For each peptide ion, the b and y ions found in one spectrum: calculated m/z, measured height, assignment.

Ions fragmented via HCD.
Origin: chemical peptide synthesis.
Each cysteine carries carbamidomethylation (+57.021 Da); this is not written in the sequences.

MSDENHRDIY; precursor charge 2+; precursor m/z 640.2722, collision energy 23
182.081 3 y1
219.080 3 b2
295.165 3 y2
334.107 3 b3
463.149 4 b4
473.723 9 y7++
493.193 33 b8++
531.236 10 y8++
549.735 100 b9++
566.293 8 y4
574.752 19 y9++
577.192 3 b5
703.352 7 y5
714.251 5 b6
817.395 9 y6
870.352 2 b7
946.438 5 y7
985.379 6 b8
1061.465 5 y8
1098.463 2 b9
1148.497 7 y9

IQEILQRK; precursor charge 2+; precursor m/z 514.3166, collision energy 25
147.113 3 y1
242.150 54 b2
303.214 4 y2
329.224 1 y5++
371.193 26 b3
393.745 8 y6++
431.272 12 y3
441.264 3 b7++
457.775 51 y7++
484.277 9 b4
544.357 31 y4
597.361 2 b5
657.441 28 y5
725.419 1 b6
786.483 100 y6
881.520 4 b7
914.542 8 y7

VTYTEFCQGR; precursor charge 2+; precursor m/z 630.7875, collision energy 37
175.119 19 y1
201.123 30 b2
232.140 15 y2
334.153 4 y5++
360.199 14 y3
449.198 1 y7++
465.234 1 b4
520.230 36 y4
667.298 87 y5
796.341 65 y6
897.388 100 y7
1060.452 69 y8
1161.499 18 y9